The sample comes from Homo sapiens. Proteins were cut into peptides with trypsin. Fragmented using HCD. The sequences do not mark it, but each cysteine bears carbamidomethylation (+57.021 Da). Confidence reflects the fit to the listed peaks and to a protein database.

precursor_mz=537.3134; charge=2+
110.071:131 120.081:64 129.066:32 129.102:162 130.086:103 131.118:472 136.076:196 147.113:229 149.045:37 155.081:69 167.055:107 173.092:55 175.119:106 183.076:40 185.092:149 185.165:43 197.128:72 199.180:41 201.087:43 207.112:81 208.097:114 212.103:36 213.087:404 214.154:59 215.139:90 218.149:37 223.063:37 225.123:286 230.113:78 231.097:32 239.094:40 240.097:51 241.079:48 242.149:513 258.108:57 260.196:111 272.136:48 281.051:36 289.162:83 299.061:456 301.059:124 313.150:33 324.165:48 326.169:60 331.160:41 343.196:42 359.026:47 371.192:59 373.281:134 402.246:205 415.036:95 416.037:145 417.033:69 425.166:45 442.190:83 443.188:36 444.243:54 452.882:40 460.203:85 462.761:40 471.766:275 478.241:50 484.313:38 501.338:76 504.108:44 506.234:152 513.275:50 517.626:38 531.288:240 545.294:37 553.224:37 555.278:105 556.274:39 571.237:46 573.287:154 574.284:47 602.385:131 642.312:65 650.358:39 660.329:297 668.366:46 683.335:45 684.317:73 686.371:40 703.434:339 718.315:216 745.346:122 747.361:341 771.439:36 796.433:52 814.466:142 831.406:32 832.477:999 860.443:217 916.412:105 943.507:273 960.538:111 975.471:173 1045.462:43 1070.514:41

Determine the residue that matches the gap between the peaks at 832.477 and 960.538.
The observed gap, 128.061, agrees with the residue mass of glutamine (Q), 128.059.

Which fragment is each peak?
- 147.113: y1
- 260.196: y2
- 373.281: y3
- 501.338: y4
- 602.385: y5
- 703.434: y6
- 832.477: y7
- 960.538: y8
- 242.149: b2
- 371.192: b3
- 573.287: b5
- 129.102: y1-18
- 130.086: y1-17
- 484.313: y4-17
- 814.466: y7-18
- 943.507: y8-17
- 471.766: y8-18(2+)
- 225.123: b2-17
- 555.278: b5-18
- 683.335: b6-18
- 684.317: b6-17
- 214.154: a2
- 343.196: a3
- 545.294: a5
- 313.150: internal-TTQ-18
- 331.160: internal-TTQ
- 444.243: internal-TTQL
- 460.203: internal-QQ[Deamidated]TT

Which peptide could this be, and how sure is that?
1) LQQ[Deamidated]TTQLIK | 99%
Probable co-eluting peptide: PDISEELNR, charge 2, m/z 536.77; its peaks: y1 175.119, b2 213.087, y2 289.162, b3 326.169, y3 402.246, y4 531.288, y5 660.329, y6 747.361, y7 860.443, y8 975.471